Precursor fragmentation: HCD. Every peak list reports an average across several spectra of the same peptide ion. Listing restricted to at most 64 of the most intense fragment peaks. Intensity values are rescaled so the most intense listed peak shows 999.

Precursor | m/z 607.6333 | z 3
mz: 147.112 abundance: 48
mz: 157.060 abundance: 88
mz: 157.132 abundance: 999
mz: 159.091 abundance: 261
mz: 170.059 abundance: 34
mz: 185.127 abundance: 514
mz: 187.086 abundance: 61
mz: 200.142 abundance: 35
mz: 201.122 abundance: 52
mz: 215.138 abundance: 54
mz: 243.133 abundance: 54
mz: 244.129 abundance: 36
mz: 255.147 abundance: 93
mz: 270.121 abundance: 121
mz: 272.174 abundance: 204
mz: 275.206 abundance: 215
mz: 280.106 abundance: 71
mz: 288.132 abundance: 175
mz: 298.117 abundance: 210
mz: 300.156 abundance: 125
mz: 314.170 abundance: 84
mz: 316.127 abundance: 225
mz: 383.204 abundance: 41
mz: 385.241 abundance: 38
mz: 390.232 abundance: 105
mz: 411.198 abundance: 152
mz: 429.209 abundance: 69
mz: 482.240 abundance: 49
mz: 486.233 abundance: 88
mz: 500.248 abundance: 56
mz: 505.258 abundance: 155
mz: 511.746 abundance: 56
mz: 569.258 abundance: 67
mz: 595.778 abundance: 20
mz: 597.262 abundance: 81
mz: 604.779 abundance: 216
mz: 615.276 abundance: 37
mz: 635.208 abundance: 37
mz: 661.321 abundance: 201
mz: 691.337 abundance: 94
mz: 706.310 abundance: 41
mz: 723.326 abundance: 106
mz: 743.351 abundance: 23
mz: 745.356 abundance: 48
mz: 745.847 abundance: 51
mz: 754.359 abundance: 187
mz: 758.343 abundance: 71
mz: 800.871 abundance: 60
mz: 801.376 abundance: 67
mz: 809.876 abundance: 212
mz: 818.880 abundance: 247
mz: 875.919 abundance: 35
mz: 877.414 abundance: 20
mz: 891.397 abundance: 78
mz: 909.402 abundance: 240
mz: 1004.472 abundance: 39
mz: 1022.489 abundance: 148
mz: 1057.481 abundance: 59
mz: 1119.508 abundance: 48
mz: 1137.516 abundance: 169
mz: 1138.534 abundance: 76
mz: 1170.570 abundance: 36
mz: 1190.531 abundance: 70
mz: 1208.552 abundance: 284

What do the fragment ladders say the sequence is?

Precursor m/z 607.6333 at 3+ works out to 1819.878 Da neutral mass.

Here is the y series, read from the C-terminus and starting from water plus a proton (19.018):
y1 147.112: +128.094 = K
y2 275.206: +128.094 = K
y3 390.232: +115.026 = D
y4 505.258: +115.026 = D
y? 909.402: +404.144 = a gap, left open
y? 1022.489: +113.087 = L/I
y? 1137.516: +115.027 = D
y? 1208.552: +71.036 = A
From the last y ion to the whole peptide (MH+): 612.33 = a gap, left open

In the b series, reading runs from the N-terminus and begins at a proton (1.007):
b2 185.127: +184.120 = a gap, perhaps A + L/I
b3 314.170: +129.043 = E
b4 500.248: +186.078 = W

b 500.248 plus y 1208.552 differs from the neutral mass plus two protons by 113.09 = L/I

Together the steps give <184.120>EWLADL<404.144>DDKK, with each open stretch written as its mass. L = Leu or Ile.

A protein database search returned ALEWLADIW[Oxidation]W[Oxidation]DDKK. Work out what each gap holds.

AL weighs 184.121, for the gap of 184.120.
W[Oxidation]W[Oxidation] weighs 404.148, for the gap of 404.144.
Whole peptide: calculated 1819.878 Da, measured 1819.878.

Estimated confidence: firm
Assigned peaks:
| m/z | ion |
|---|---|
| 157.132 | a2 |
| 185.127 | b2 |
| 1208.552 | y9 |
| 159.091 | W immonium |
| 818.880 | y12^2 |
| 909.402 | y6 |
| 316.127 | EW internal |
| 604.779 | y9^2 |
| 275.206 | y2 |
| 809.876 | y12-H2O^2 |
| 298.117 | EW-H2O internal |
| 661.321 | y10^2 |
| 754.359 | y11^2 |
| 288.132 | EW-CO internal |
| 1137.516 | y8 |
| 505.258 | y4 |
| 411.198 | LEW-H2O internal |
| 1022.489 | y7 |
| 300.156 | LAD internal |
| 390.232 | y3 |
| 486.233 | WLAD internal |
| 314.170 | b3 |
| 891.397 | y6-H2O |
| 1138.534 | y8+i |
| 1190.531 | y9-H2O |
| 429.209 | LEW internal |
| 569.258 | y8^2 |
| 500.248 | b4 |
| 511.746 | y7^2 |
| 215.138 | LE-CO internal |
| 243.133 | LE internal |
| 745.847 | y11-NH3^2 |
| 482.240 | b4-H2O |
| 1119.508 | y8-H2O |
| 147.112 | y1 |
| 745.356 | y11-H2O^2 |
| 1004.472 | y7-H2O |
| 635.208 | W[Oxidation]W[Oxidation]DD internal |
| 244.129 | y4-H2O^2 |
| 595.778 | y9-H2O^2 |